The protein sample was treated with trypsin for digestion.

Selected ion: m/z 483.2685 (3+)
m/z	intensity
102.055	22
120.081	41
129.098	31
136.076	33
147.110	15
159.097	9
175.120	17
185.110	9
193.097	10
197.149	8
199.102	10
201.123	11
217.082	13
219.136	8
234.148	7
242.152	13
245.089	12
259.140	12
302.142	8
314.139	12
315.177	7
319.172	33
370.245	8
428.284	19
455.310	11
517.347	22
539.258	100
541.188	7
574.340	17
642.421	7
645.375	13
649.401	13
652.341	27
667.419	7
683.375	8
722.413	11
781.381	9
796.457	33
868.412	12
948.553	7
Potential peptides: {"KLQIPSELGYGSR": 0.99}
Formula: C64H106N18O20; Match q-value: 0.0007; Order not shown by the fragments: K1-Q3, I4-P5, G9-Y10, G11-S12
Ion assignments: immonium E 102.055; immonium Y 136.076; y1 175.120; internal SE 217.082; internal LQ 242.152; y3-NH3 302.142; y3 319.172; b3 370.245; y5 539.258; b6-H2O 649.401; y6 652.341; b6 667.419; y7 781.381; b7 796.457; y8 868.412; b9-H2O 948.553